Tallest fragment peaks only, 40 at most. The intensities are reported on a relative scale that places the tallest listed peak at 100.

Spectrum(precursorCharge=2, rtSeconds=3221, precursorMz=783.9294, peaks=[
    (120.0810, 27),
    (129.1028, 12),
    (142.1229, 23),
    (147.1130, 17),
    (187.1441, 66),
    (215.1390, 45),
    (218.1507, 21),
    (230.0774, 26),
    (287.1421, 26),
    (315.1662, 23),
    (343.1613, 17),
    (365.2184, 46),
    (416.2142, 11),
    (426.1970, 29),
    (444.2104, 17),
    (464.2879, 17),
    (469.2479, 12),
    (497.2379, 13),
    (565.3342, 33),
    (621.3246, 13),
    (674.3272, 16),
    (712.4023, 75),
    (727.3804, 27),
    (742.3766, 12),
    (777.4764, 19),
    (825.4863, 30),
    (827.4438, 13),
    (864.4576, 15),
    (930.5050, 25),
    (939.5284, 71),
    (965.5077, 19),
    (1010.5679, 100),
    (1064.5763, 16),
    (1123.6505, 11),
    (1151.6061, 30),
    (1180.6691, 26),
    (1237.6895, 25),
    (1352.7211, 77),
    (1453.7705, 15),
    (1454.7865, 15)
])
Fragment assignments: [(147.1130, "y1"), (218.1507, "y2"), (365.2184, "y3"), (464.2879, "y4"), (565.3342, "y5"), (712.4023, "y6"), (825.4863, "y7"), (939.5284, "y8"), (1010.5679, "y9"), (1123.6505, "y10"), (1180.6691, "y11"), (1237.6895, "y12"), (1352.7211, "y13"), (1453.7705, "y14"), (727.3804, "y14²⁺"), (215.1390, "b2"), (444.2104, "b5"), (742.3766, "b8"), (129.1028, "y1-H2O"), (426.1970, "b5-H2O"), (187.1441, "a2"), (416.2142, "a5"), (230.0774, "int N[+0.9840]GG"), (343.1613, "int N[+0.9840]GGL"), (120.0810, "immonium F"), (1454.7865, "y14 M+1")]
Candidates:
* ITN[+0.9840]GGLANIFTVFAK (prob. 0.99)
Calculated monoisotopic mass: 1565.8453 Da
Share of listed intensity explained: 77%
Bonds covered: 14 of 14
Protein match: Complex I assembly factor ACAD9, mitochondrial (ACAD9, Q9H845)
Species: Homo sapiens
Order taken from the database: none

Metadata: Species sampled: Homo sapiens. Fragmentation mode: HCD.